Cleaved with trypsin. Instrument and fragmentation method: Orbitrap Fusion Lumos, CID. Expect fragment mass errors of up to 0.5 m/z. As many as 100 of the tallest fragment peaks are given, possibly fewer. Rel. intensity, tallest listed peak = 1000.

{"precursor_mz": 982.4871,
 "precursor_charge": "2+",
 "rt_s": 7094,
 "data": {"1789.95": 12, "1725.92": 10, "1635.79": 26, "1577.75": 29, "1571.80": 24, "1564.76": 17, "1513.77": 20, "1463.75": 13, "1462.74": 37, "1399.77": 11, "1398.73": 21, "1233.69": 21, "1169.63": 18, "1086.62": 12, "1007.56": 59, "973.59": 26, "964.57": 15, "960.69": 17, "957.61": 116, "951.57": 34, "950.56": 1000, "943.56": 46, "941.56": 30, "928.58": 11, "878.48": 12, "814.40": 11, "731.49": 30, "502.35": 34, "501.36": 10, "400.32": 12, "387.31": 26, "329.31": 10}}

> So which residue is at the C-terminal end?
R = arginine.

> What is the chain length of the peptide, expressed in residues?
Residues: 15.

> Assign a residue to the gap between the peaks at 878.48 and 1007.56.
Delta = 129.08; match: glutamate (E) (residue mass 129.04).

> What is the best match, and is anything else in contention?
(tmt)-VATTEM(ox)EPGWDDLVR
Posterior probability: 99%
Not ruled out: none

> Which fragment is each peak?
329.31 -> b1; 387.31 -> y3; 400.32 -> b2; 501.36 -> b3; 502.35 -> y4; 731.49 -> b5; 878.48 -> b6; 957.61 -> y8; 973.59 -> prec-H2O++; 1007.56 -> b7; 1233.69 -> y10; 1462.74 -> b11; 1564.76 -> y13; 1577.75 -> b12; 1635.79 -> y14; 1789.95 -> b14